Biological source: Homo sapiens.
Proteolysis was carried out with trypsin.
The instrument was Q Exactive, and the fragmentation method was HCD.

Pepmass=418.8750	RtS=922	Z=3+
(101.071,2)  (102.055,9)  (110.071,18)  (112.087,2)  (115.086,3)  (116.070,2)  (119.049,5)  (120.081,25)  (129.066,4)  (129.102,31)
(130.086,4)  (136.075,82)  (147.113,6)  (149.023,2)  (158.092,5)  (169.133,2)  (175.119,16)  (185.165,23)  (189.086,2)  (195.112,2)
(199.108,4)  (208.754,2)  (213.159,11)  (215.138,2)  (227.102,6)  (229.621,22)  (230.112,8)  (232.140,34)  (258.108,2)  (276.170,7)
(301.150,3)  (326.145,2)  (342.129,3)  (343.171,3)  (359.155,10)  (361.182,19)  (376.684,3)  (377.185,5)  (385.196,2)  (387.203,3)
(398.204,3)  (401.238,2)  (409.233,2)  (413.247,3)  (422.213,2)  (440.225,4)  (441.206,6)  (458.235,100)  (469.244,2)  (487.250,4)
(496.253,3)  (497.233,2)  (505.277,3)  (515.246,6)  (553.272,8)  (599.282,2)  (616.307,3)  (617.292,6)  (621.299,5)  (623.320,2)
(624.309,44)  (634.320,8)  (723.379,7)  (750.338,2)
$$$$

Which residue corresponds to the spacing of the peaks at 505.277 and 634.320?
The match is glutamate (E): gap 129.043, residue mass 129.043.

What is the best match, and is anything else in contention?
FKTQEYPEGR
Confidence: 99%
Other possibilities: n/a

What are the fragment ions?
imm. Q (101.071) | imm. E (102.055) | imm. R-NH3 (112.087) | imm. F (120.081) | imm. Y (136.075) | y_1-NH3 (158.092) | y_1 (175.119) | PE-CO internal (199.108) | PE internal (227.102) | y_4^2 (229.621) | TQ internal (230.112) | y_2 (232.140) | QE internal (258.108) | b_2 (276.170) | y_3-H2O (343.171) | TQE internal (359.155) | y_3 (361.182) | y_4-H2O (440.225) | y_4-NH3 (441.206) | y_4 (458.235) | KTQE internal (487.250) | b_4 (505.277) | b_5-H2O (616.307) | b_5-NH3 (617.292) | y_5 (621.299) | b_5 (634.320) | y_6 (750.338)